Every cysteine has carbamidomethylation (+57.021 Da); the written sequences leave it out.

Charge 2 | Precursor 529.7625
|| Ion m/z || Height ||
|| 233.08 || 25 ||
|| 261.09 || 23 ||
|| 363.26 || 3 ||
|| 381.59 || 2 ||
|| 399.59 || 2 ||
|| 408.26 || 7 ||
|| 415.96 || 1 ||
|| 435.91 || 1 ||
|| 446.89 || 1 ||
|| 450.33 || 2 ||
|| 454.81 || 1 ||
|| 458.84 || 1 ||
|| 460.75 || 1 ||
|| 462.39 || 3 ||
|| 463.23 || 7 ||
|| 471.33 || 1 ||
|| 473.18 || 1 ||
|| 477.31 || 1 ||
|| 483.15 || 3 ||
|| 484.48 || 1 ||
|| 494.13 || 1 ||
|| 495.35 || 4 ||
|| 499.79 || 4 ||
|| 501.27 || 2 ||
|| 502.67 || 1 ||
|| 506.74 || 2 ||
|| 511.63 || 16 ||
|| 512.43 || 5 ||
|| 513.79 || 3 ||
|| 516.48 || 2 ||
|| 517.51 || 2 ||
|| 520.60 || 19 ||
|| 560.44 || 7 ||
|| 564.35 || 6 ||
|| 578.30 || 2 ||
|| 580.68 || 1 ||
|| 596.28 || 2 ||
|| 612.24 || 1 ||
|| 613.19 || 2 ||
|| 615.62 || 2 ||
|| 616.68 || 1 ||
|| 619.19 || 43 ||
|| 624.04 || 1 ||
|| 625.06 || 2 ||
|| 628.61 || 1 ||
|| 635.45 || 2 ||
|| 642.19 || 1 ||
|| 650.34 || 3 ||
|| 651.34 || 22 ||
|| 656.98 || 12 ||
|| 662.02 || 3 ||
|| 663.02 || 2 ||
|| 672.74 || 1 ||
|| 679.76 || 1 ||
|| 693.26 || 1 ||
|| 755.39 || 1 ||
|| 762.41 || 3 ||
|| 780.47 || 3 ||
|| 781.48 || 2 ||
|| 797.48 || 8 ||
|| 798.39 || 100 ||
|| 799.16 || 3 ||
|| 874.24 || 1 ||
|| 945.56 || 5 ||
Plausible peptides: {"IFFSTYDR(+10)": "99%"}
Modified residues: a heavy SILAC label on R8; Intensity explained: 57%; Backbone bonds with an ion: 5 of 7; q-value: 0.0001; Protein match: 6-phosphogluconate dehydrogenase, decarboxylating (NWMN_2201, A0A0H3KID5); Protein positions: 159-166; Neutral mass: 1057.510 Da; Residues the ladder does not order: Y6-R8
Matched peaks: a2 at 233.08 | b2 at 261.09 | b3 at 408.26 | y3 at 463.23 | b4 at 495.35 | p-H2O(2+) at 520.60 | y4 at 564.35 | b5-H2O at 578.30 | b5 at 596.28 | y5 at 651.34 | y6-H2O at 780.47 | y6-H2O+i at 781.48 | y6 at 798.39 | y7 at 945.56

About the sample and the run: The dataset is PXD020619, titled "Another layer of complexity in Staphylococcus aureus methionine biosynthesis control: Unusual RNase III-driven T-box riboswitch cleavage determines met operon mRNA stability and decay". Taxon: Staphylococcus aureus subsp. aureus str. Newman. Protein cleavage by trypsin. The spectra were recorded with CID fragmentation. Fragment masses are of low resolution, good to about 0.5 m/z.